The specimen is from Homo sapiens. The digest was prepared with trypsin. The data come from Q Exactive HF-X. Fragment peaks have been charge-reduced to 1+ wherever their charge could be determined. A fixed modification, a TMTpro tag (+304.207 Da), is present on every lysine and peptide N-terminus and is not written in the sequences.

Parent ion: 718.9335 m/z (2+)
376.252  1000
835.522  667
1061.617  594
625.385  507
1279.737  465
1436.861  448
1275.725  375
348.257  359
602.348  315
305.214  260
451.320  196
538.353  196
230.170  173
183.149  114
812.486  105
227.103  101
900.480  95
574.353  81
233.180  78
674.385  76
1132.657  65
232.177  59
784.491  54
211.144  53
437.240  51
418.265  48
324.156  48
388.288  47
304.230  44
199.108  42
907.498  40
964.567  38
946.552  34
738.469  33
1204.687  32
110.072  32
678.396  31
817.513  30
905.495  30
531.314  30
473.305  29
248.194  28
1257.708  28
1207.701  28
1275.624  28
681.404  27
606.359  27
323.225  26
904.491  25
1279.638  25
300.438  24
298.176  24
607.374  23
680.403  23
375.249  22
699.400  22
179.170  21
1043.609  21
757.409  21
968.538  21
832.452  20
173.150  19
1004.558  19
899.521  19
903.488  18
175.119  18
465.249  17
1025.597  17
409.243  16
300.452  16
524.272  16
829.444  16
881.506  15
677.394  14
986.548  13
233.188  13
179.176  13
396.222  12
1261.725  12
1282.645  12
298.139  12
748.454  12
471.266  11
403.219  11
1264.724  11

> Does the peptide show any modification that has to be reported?
No, none to report.

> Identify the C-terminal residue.
It is lysine (K).

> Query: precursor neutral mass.
Evaluating 2 × (m/z − 1.00728) gives 1435.852 Da.

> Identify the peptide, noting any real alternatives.
- APEPISSK | secure

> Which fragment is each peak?
451.320	y1
538.353	y2
625.385	y3
738.469	y4
835.522	y5
418.265	y5++
964.567	y6
1061.617	y7
531.314	y7++
376.252	b1
473.305	b2
602.348	b3
699.400	b4
812.486	b5
899.521	b6
986.548	b7
607.374	y3-H2O
817.513	y5-H2O
946.552	y6-H2O
1043.609	y7-H2O
881.506	b6-H2O
968.538	b7-H2O
348.257	a1
574.353	a3
784.491	a5
1436.861	p
183.149	int(PI-CO)
199.108	int(PE-CO)
211.144	int(PI)
227.103	int(PE)
298.176	int(PIS)
324.156	int(PEP)
437.240	int(PEPI)
524.272	int(PEPIS)
305.214	tag ion

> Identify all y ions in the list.
y1, y2, y3, y4, y5, y6 and y7.

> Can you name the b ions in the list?
b1, b2, b3, b4, b5, b6 and b7.

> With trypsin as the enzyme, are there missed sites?
No, none.

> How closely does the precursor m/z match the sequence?
The deviation from the calculated m/z of 718.9339 is -0.5 ppm.